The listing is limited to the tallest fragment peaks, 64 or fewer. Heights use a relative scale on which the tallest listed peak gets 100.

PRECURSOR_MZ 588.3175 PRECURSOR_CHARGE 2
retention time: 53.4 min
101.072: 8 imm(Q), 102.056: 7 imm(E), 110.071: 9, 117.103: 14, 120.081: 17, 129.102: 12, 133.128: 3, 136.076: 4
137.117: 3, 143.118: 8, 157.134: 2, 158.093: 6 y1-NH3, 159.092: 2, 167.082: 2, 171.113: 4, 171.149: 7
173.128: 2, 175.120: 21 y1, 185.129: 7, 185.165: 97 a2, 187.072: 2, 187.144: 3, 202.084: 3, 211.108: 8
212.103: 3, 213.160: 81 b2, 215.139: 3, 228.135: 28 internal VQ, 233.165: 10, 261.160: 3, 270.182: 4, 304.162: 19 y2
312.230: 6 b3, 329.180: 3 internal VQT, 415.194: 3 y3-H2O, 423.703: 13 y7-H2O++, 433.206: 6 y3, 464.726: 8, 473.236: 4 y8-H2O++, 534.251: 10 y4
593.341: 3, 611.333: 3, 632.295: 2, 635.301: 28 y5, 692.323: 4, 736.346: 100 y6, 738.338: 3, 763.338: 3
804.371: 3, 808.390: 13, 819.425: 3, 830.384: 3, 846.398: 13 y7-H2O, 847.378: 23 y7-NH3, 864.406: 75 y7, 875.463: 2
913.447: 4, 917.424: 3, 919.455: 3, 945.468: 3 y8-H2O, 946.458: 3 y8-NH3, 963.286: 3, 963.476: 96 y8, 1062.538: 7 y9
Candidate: LVVQTTTEER
P(correct): 0.99
Formula: C49H86N14O19
Theoretical neutral mass: 1174.6194 Da
Precursor mass error: +0.9 ppm
Explained intensity: 77%
Protein match: Kinetochore protein NDC80 homolog (NDC80, O14777)
Location: 566-575
Protein's organism: Homo sapiens
Neutral mass: 1174.620 Da
Stretches of unproven order: none

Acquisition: The sample was taken from Homo sapiens. Fragment ions were generated by HCD.